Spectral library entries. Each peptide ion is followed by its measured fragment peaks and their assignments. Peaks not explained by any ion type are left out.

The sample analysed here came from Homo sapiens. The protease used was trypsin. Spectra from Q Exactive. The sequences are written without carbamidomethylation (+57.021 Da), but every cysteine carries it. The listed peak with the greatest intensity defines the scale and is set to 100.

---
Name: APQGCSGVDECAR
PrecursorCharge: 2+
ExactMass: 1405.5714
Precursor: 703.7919
peak_mz: [226.119, 406.184, 535.229, 610.745, 650.255, 668.275, 806.350, 893.380, 1053.412, 1110.427, 1221.461, 1238.492]
relInt: [2, 1, 7, 2, 7, 17, 11, 30, 19, 100, 23, 24]
assignment: ["internal-PQ", "y3", "y4", "y11-H2O^2", "y5", "y12^2", "y7", "y8", "y9", "y10", "y11-NH3", "y11"]
ID confidence: high

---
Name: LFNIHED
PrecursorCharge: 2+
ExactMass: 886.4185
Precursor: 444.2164
peak_mz: [120.081, 223.155, 233.165, 234.124, 239.114, 245.076, 249.098, 251.151, 261.159, 262.118, 263.088, 267.109, 365.193, 375.202, 380.194, 382.138, 400.146, 494.235, 610.249, 627.272, 774.342]
relInt: [22, 2, 33, 2, 3, 5, 4, 6, 5, 6, 2, 20, 26, 4, 5, 6, 100, 18, 15, 49, 55]
assignment: ["imm F", "internal-IH-CO", "a2", "internal-FN-CO", "internal-HE-CO", "y2-H2O", "internal-HE-H2O", "internal-IH", "b2", "internal-FN", "y2", "internal-HE", "internal-NIH", "b3", "internal-IHE", "y3-H2O", "y3", "internal-NIHE", "y5-NH3", "y5", "y6"]
ID confidence: high

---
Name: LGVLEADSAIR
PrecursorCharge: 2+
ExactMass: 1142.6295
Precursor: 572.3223
peak_mz: [143.118, 171.113, 175.119, 185.165, 213.160, 215.139, 243.134, 270.181, 288.204, 446.274, 544.273, 561.300, 632.337, 743.372, 761.378, 874.463, 1030.549]
relInt: [1, 2, 6, 2, 1, 2, 2, 8, 6, 19, 5, 13, 43, 7, 90, 100, 42]
assignment: ["a2", "b2", "y1", "internal-VL-CO", "internal-VL", "internal-LE-CO", "internal-LE", "b3", "y2", "y4", "y5-NH3", "y5", "y6", "y7-H2O", "y7", "y8", "y10"]
ID confidence: high